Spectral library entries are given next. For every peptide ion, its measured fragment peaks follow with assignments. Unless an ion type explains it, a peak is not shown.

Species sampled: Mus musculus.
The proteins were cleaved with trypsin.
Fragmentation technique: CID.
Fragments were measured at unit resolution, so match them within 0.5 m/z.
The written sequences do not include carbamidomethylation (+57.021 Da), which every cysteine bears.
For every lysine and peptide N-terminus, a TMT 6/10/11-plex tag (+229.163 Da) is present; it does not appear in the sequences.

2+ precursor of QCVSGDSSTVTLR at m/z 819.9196
  358.26 ... 12% = b1
  518.30 ... 14% = b2
  617.38 ... 23% = b3
  704.49 ... 8% = b4
  761.52 ... 9% = b5
  763.54 ... 98% = y7
  764.35 ... 9% = y7 isotope
  811.14 ... 55% = p-H2O(2+)
  876.51 ... 100% = b6
  877.63 ... 9% = b6 isotope
  935.52 ... 15% = y9
  1022.58 ... 28% = y10
  1023.63 ... 8% = y10 isotope
  1050.46 ... 7% = b8
  1121.73 ... 28% = y11
  1151.58 ... 18% = b9
  1232.68 ... 12% = b10-H2O
  1250.74 ... 26% = b10
  1281.77 ... 30% = y12
  1351.75 ... 9% = b11
Probability: 99%

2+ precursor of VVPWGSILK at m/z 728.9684
  301.30 ... 6% = a1
  329.32 ... 23% = b1
  376.32 ... 10% = y1
  400.37 ... 4% = a2
  428.38 ... 35% = b2
  489.39 ... 10% = y2
  564.94 ... 6% = y8(2+)
  602.48 ... 3% = y3
  672.57 ... 4% = y4-NH3
  693.49 ... 3% = b4-H2O
  711.56 ... 7% = b4
  719.98 ... 19% = p-H2O(2+)
  746.61 ... 8% = y5
  768.53 ... 3% = b5
  855.66 ... 4% = b6
  968.69 ... 5% = b7
  1011.74 ... 3% = y7-H2O
  1029.72 ... 100% = y7
  1030.64 ... 20% = y7 isotope
  1081.75 ... 8% = b8
  1128.85 ... 18% = y8
  1129.81 ... 3% = y8 isotope
Probability: 99%